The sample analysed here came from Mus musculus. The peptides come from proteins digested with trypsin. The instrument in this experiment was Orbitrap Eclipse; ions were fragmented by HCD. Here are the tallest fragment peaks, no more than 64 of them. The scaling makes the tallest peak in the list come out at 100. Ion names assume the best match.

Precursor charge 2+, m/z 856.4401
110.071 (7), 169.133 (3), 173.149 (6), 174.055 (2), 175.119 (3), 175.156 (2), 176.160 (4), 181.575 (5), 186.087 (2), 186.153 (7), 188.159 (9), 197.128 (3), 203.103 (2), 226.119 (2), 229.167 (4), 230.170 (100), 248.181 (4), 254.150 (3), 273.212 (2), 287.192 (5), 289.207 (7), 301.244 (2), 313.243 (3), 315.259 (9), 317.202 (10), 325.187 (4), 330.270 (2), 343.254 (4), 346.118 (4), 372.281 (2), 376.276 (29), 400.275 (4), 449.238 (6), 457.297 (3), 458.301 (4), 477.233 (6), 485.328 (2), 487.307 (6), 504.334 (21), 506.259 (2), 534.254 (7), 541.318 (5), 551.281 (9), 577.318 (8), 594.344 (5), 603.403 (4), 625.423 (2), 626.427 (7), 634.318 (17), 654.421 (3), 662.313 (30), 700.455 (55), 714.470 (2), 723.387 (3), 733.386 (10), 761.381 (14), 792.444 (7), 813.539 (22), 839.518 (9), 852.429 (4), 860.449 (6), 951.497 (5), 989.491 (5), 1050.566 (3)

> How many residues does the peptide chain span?
The peptide has 10 residues.

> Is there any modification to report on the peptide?
Yes. To report: a TMT 6/10/11-plex tag on the N-terminus, carbamidomethylation on C2, dioxidation on W9 and a TMT 6/10/11-plex tag on K10.

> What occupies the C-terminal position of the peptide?
The residue is lysine (K).

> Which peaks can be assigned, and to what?
ion	m/z
tag ion	230.170
a1	289.207
b1	317.202
internal C[+57.0215]GQ	346.118
y1	376.276
a2	449.238
b2	477.233
a3	506.259
b3	534.254
y2-NH3	577.318
y2	594.344
a4	634.318
b4	662.313
y3	723.387
a5	733.386
b5	761.381
y4	852.429
b6	860.449
y5	951.497
b7	989.491
y6	1050.566

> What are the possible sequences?
[+229.1629]-SC[+57.0215]GQVVEEW[+31.9898]K[+229.1629]
Confidence: probable

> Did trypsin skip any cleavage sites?
The peptide contains none.

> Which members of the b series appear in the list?
b1, b2, b3, b4, b5, b6 and b7.

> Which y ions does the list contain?
y1, y2, y3, y4, y5 and y6.

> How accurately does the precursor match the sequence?
Calculated m/z: 856.4399; error: +0.2 ppm.